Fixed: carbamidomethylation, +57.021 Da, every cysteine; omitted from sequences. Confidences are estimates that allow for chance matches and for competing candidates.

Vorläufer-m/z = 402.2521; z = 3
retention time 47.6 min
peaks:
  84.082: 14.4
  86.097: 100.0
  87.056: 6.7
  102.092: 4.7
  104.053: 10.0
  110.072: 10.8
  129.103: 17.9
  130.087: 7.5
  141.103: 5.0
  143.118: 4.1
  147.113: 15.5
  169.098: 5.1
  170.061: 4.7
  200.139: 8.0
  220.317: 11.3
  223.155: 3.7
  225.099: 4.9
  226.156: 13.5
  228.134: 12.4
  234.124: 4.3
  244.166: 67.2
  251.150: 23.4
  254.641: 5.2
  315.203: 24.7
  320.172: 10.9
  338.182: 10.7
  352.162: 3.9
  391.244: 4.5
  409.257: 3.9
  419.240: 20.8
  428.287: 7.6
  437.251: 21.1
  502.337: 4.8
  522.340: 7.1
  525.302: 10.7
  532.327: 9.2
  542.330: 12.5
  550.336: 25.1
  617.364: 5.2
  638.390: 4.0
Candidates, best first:
- LHSVLLNIAPK	99%
Modified residues: none
Calculated mass: 1203.7339 Da
Error: +0.4 ppm
Bonds covered: 9 of 10
Observed mass: 1203.734 Da
Order taken from the database: L1-H2
Annotation:
m/z 86.097: imm(L/I)
m/z 244.166: y2
m/z 550.336: b5
m/z 315.203: y3
m/z 251.150: b2
m/z 437.251: b4
m/z 419.240: b4-H2O
m/z 129.103: y1-H2O
m/z 147.113: y1
m/z 84.082: imm(K-NH3)
m/z 226.156: y2-H2O
m/z 542.330: y5
m/z 228.134: internal-LN
m/z 320.172: b3-H2O
m/z 110.072: imm(H)
m/z 338.182: b3
m/z 525.302: y5-NH3
m/z 532.327: b5-H2O
m/z 200.139: internal-LN-CO
m/z 428.287: y4
m/z 130.087: y1-NH3
m/z 522.340: a5
m/z 87.056: imm(N)
m/z 169.098: internal-AP
m/z 141.103: internal-AP-CO
m/z 225.099: internal-HS
m/z 638.390: y6-NH3
m/z 409.257: a4
m/z 223.155: a2

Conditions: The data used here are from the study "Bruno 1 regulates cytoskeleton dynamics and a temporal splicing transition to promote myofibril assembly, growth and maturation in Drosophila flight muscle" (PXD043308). Taxonomy: Drosophila melanogaster. Recorded for this sample: material: flight muscle. Peptides were produced with trypsin as the protease. Run on Q Exactive HF, fragmented with HCD.